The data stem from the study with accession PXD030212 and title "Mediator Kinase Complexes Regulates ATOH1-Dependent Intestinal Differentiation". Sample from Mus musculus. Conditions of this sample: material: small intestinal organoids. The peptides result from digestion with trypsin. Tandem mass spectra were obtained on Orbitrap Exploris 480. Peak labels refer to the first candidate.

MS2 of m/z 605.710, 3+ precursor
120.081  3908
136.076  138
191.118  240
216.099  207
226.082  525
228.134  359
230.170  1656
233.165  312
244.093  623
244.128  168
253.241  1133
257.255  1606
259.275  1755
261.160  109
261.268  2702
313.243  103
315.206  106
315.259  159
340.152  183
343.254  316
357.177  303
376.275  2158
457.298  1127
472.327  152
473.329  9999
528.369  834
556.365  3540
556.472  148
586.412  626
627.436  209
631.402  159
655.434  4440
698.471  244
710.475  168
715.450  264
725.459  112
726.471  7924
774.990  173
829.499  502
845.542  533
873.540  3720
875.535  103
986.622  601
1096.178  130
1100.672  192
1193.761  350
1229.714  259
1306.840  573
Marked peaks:
m/z 376.275: y1 +K(tmt)
m/z 473.329: y2 +P
m/z 586.412: y3 +L
m/z 715.450: y4 +E
m/z 829.499: y5 +N
m/z 343.254: b1 +(tmt)-L
m/z 457.298: b2 +N
m/z 556.365: b3 +V
m/z 655.434: b4 +V
m/z 726.471: b5 +A
m/z 873.540: b6 +F
m/z 986.622: b7 +L
m/z 1100.672: b8 +N
m/z 1229.714: b9 +E
m/z 315.259: a1
m/z 528.369: a3
m/z 627.436: a4
m/z 845.542: a6
m/z 216.099: int(NE-CO)
m/z 226.082: int(NE-H2O)
m/z 228.134: int(LN)
m/z 233.165: int(FL-CO)
m/z 244.093: int(NE)
m/z 261.160: int(FL)
m/z 357.177: int(LNE)
m/z 120.081: Imm-F
m/z 230.170: tag ion
Putative peptide: (tmt)-LNVVAFLNELPK(tmt), probability 0.99
Modified residues: a TMT 6/10/11-plex tag on the N-terminus and a TMT 6/10/11-plex tag on K12
Chemical formula: C80[13C]8H145N17[15N]2O21
Monoisotopic mass: 1814.1072 Da
Bond coverage: 11 of 11
Source protein: Nuclear RNA export factor 1 (Nxf1, Q99JX7)
Measured neutral mass: 1814.108 Da
Order taken from the database: none